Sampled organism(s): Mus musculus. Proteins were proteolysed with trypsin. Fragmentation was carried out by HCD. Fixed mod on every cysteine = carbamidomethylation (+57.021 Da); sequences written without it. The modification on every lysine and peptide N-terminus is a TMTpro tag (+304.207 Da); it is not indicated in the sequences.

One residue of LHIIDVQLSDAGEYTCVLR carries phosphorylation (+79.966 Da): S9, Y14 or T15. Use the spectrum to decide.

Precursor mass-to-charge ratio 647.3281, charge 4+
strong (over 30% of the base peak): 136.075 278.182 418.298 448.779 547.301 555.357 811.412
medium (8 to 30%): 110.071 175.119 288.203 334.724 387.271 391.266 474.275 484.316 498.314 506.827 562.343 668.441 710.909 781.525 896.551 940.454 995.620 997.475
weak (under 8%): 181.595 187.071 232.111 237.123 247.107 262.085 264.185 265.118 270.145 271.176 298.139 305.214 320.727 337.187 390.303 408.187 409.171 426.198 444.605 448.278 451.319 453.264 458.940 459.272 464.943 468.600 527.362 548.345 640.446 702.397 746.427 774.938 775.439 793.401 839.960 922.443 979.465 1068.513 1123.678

S9 carries the modification: LHIIDVQLS[Phospho]DAGEYTCVLR. The evidence from y6 at 811.412, y7 at 940.454 and y8 at 997.475 fits S9 and not Y14. y6 at 811.412, y7 at 940.454 and y8 at 997.475 can be explained by S9 but not by T15.

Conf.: 0.99
Interpreted peaks:
110.071: imm(H)
136.075: imm(Y)
175.119: y1
187.071: internal DA
237.123: internal YT-CO
247.107: internal YT-H2O
262.085: internal TC
265.118: internal YT
271.176: y2-NH3
278.182: b2++
288.203: y2
305.214: intact tag
334.724: b3++
387.271: y3
390.303: a1
391.266: b4++
418.298: b1
448.779: b5++
498.314: b6++
527.362: a2
547.301: y4
555.357: b2
562.343: b7++
640.446: a3
668.441: b3
710.909: b10-H3PO4++
746.427: b11-H3PO4++
774.938: b12-H3PO4++
775.439: b12-H3PO4++ 13C
781.525: b4
793.401: y6-H2O
811.412: y6
896.551: b5
922.443: y7-H2O
940.454: y7
979.465: y8-H2O
995.620: b6
997.475: y8
1068.513: y9
1123.678: b7